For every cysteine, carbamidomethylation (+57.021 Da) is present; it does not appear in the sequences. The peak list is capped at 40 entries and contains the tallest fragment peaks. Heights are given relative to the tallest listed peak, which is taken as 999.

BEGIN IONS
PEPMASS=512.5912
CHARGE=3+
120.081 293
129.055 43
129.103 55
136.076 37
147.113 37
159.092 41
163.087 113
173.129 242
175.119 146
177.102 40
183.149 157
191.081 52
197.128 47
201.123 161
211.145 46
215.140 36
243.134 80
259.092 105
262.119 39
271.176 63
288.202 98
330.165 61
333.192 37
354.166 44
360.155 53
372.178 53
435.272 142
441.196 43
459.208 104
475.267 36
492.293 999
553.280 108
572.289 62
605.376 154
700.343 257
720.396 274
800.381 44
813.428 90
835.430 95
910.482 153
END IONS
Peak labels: 120.081 is F immonium | 173.129 is a2+ | 175.119 is y1+ | 201.123 is b2+ | 215.140 is int(LE-CO) | 243.134 is int(LE) | 259.092 is int(EE) | 271.176 is y2-NH3+ | 288.202 is y2+ | 330.165 is b3+ | 354.166 is int(LEE-H2O) | 372.178 is int(LEE) | 435.272 is y3+ | 441.196 is b4-H2O+ | 459.208 is b4+ | 475.267 is y4-NH3+ | 492.293 is y4+ | 572.289 is b5+ | 605.376 is y5+ | 720.396 is y6+ | 835.430 is y7+
Ranking: {"SLEELEDDLGFLR": "very high"}
Molecular formula: C67H106N16O25; Calculated monoisotopic mass: 1534.7515 Da; Error: +0.2 ppm; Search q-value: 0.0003; Protein match: Prefoldin subunit 3 (NEMVEDRAFT_v1g176056, A7T0Y5); Taxon: Nematostella vectensis; Stretches of unproven order: S1-L2

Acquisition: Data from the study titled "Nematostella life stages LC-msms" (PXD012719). Organism of origin: Nematostella vectensis. Peptides were generated by digestion with trypsin. Mass spectrometer: Q Exactive. Charge deconvolution was applied to those fragments whose charge was readable.